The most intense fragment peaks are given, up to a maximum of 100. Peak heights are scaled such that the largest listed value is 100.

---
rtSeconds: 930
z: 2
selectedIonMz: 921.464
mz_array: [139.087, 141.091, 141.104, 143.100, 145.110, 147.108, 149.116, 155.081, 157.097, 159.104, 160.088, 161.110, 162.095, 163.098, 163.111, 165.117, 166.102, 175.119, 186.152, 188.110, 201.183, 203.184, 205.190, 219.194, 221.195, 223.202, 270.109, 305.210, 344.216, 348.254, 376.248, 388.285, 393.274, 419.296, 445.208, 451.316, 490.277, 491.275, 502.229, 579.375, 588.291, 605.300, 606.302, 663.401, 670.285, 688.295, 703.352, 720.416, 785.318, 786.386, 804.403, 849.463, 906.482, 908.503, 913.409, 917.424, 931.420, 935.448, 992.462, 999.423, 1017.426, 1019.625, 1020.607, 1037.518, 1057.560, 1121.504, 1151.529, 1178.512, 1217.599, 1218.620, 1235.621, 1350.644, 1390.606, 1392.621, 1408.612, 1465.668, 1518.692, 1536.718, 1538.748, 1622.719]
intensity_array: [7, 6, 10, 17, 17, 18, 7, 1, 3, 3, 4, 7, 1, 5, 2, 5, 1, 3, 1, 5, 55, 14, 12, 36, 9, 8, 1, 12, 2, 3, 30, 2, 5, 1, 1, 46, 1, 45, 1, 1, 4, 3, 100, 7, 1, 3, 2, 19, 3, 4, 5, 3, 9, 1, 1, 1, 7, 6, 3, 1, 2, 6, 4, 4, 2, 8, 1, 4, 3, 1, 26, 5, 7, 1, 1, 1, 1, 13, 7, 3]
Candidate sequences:
* [iTRAQ8plex]-ADDPTMGEGPDK[iTRAQ8plex] isolated at M+1 - 0.90
Modifications: an iTRAQ 8-plex tag on the N-terminus and an iTRAQ 8-plex tag on K12
Molecular formula: C63[13C]14H125N19[15N]2O28S
Calculated mass: 1839.9134 Da
Intensity explained: 51%
Backbone bonds with an ion: 10 of 11
Precursor neutral mass: 1840.913 Da (M+1 peak)
Residues whose order the peaks leave open: P10-D11
Peak labels: 451.316 [y1 +K[iTRAQ8plex]], 663.401 [y3 +PD], 720.416 [y4 +G], 849.463 [y5 +E], 906.482 [y6 +G], 1037.518 [y7 +M], 1235.621 [y9 +PT], 1350.644 [y10 +D], 1465.668 [y11 +D], 376.248 [b1 +[iTRAQ8plex]-A], 491.275 [b2 +D], 606.302 [b3 +D], 703.352 [b4 +P], 804.403 [b5 +T], 935.448 [b6 +M], 992.462 [b7 +G], 1121.504 [b8 +E], 1390.606 [b11 +GPD], 1217.599 [y9-H2O], 588.291 [b3-H2O], 786.386 [b5-H2O], 917.424 [b6-H2O], 348.254 [a1], 155.081 [GP internal], 270.109 [GPD internal], 305.210 [tag ion]

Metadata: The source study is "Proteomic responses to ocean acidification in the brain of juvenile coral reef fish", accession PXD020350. organism=Acanthochromis polyacanthus. The sample: material: whole brain; time: juvenile, 5 weeks old; extract: protein, tryptic peptides, SCX fractionated; mixed channels: control and elevated CO2 (short-term, long-term, inter-generational) for sensitive and tolerant parental phenotypes. Protein digestion was performed with trypsin. What were the spectra measured on? Q Exactive HF.